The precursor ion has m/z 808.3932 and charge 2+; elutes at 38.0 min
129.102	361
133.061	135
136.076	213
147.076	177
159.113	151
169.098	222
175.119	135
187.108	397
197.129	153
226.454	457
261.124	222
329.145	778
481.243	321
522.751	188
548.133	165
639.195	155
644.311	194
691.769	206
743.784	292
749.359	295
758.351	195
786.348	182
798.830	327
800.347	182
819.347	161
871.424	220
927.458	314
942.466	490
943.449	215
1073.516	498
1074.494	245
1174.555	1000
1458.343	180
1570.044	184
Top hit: VDNITMAINYGYNK
P(correct): 99%
Modifications: none; Explained intensity: 49%; Backbone bonds with an ion: 8 of 13; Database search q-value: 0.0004; Order taken from the database: V1-N3, G11-K14
Interpreted peaks: y1-18 = 129.102 | Y immonium = 136.076 | a2 = 187.108 | b3 = 329.145 | y4 = 481.243 | y5 = 644.311 | y6 = 758.351 | y7 = 871.424 | y8 = 942.466 | y9 = 1073.516 | y10 = 1174.555

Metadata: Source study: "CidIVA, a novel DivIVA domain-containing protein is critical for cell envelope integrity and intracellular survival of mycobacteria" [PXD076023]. The study examines the function of DivIVA-domain proteins of Mycobacterium smegmatis, here the interaction partners of Msm5083 in lipid biogenesis. Anti-FLAG immunoprecipitates from a strain expressing 3XFLAG-tagged Msm5083 and from a control strain carrying the empty 3XFLAG vector, both grown 12 h, were compared in four biological replicates each. Conditions of this sample: organism: Mycobacterium smegmatis; material: cell lysate immunoprecipitate; treatment: anti-FLAG pull-down; time: 12 h growth. Proteins were cut into peptides with trypsin. The mass spectrometer used was orbitrap, with HCD as the fragmentation method.